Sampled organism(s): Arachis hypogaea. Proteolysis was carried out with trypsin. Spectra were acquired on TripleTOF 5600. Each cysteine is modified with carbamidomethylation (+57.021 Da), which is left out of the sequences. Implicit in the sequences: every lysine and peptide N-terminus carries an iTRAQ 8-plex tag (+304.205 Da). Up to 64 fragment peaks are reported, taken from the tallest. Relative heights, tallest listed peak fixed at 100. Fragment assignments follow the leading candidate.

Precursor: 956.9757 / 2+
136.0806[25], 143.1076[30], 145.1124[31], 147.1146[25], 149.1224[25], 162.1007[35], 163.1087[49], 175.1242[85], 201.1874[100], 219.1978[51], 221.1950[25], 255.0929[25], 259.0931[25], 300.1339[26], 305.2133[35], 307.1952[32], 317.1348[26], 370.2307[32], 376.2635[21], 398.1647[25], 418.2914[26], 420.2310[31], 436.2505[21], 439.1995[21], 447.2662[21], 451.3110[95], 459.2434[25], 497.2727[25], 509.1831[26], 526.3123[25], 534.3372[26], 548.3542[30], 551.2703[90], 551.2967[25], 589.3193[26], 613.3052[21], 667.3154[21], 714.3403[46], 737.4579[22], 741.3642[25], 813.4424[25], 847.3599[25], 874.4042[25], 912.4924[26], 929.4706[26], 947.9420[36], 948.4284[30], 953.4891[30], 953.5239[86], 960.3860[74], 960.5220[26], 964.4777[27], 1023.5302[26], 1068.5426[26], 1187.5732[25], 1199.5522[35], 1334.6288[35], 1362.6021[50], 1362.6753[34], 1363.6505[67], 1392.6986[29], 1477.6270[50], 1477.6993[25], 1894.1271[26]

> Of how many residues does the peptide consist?
13 residues in total.

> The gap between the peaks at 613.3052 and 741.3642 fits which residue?
The step is 128.0590; glutamine (Q) has residue mass 128.0586 and matches it.

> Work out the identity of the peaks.
613.3052 y_5+ | 741.3642 y_6+ | 953.5239 y_8+ | 1068.5426 y_9+ | 1477.6993 y_12+ | 436.2505 b_1+ | 551.2703 b_2+ | 714.3403 b_3+ | 947.9420 parent-H2O++ | 305.2133 cleaved tag

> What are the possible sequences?
#1 MDYMDLVQSHVDR	99%

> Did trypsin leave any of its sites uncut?
None present.

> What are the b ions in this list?
b1, b2 and b3.

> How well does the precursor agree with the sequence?
The calculated m/z is 956.9636, so the error is +12.7 ppm.